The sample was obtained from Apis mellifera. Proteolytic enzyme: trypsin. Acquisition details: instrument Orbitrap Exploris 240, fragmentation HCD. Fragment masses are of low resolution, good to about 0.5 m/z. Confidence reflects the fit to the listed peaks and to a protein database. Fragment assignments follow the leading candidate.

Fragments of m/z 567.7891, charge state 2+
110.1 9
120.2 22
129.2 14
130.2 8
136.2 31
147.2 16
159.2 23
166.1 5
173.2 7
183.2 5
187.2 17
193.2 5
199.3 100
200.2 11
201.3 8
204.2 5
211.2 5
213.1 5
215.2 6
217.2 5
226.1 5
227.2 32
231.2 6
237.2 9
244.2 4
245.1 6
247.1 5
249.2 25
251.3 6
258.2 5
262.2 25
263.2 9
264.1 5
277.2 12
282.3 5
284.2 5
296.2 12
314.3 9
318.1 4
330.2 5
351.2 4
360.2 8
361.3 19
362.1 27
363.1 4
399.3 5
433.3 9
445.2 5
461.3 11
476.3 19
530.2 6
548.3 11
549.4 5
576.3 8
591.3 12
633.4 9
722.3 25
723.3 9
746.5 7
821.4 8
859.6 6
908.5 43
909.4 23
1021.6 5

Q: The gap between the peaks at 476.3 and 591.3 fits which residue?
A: Gap: 115.0 | Match: aspartate (D) | Residue mass: 115.0

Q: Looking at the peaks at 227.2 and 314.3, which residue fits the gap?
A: They sit 87.1 apart, and that matches serine (S) (residue mass 87.0).

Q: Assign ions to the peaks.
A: y1-18 129.2, y1 147.2, a2 199.3, b2 227.2, y2-18 244.2, y2-17 245.1, y2 262.2, b3-18 296.2, b3 314.3, y3 361.3, y4 476.3, y5 591.3, y6 722.3, y6 iso1 723.3, a7 746.5, y7 821.4, y8 908.5, y8 iso1 909.4, y9 1021.6

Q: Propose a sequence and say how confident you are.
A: LLSVMDDVDK (very high)

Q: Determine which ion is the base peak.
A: The signal at m/z 199.3 corresponds to a2, namely the first 2 residues (LL), charge 1+, minus CO.

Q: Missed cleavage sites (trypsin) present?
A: Missed cleavages: none.